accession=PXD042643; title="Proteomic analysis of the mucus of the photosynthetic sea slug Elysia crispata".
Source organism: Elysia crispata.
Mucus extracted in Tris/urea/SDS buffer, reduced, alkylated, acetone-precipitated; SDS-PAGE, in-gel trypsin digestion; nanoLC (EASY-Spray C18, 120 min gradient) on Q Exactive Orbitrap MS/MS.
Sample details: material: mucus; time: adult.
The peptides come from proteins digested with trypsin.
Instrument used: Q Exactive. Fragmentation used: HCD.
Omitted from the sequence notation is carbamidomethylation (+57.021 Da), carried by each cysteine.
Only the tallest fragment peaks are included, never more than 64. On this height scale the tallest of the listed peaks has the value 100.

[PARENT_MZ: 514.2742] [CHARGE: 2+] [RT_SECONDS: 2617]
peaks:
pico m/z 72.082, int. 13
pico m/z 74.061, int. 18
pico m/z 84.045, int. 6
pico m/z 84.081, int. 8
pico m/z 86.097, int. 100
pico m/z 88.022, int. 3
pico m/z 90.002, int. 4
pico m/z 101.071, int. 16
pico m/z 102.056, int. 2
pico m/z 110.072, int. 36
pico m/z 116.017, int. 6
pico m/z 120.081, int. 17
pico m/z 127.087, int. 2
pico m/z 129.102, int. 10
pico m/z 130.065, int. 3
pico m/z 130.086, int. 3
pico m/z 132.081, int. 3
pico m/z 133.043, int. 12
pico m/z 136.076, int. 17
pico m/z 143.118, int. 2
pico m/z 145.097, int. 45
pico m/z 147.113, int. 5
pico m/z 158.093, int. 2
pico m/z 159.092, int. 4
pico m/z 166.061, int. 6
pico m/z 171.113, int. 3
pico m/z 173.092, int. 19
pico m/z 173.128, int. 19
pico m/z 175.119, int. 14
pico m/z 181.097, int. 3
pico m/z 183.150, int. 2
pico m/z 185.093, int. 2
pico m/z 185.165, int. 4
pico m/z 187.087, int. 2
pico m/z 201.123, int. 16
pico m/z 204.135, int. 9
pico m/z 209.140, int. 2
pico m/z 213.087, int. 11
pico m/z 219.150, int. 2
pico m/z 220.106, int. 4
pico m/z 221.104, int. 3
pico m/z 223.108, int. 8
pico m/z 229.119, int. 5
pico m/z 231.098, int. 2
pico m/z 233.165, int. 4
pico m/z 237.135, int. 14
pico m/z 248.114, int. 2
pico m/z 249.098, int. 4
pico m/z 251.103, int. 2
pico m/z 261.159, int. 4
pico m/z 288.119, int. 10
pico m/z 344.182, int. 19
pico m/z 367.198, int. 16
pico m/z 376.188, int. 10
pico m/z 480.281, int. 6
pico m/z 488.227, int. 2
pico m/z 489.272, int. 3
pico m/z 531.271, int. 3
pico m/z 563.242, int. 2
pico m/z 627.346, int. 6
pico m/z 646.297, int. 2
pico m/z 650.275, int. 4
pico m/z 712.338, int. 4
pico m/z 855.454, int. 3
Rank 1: TADIFLYGK
Probability correct: 99%
Chemical formula: C49H74N10O14 | Monoisotopic mass: 1026.5386 Da | Mass error: -4.6 ppm | Share of listed intensity explained: 56% | Backbone bonds with an ion: 7 of 8 | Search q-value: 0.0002 | Measured neutral mass: 1026.534 Da
Assigned peaks:
m/z 74.061: a1
m/z 84.081: immonium K-NH3
m/z 86.097: immonium L/I
m/z 120.081: immonium F
m/z 129.102: y1-H2O
m/z 130.086: y1-NH3
m/z 136.076: immonium Y
m/z 145.097: a2
m/z 147.113: y1
m/z 173.092: b2
m/z 201.123: internal-DI-CO
m/z 204.135: y2
m/z 229.119: internal-DI
m/z 233.165: internal-IF-CO
m/z 261.159: internal-IF
m/z 288.119: b3
m/z 367.198: y3
m/z 376.188: internal-DIF
m/z 480.281: y4
m/z 489.272: internal-DIFL
m/z 627.346: y5
m/z 855.454: y7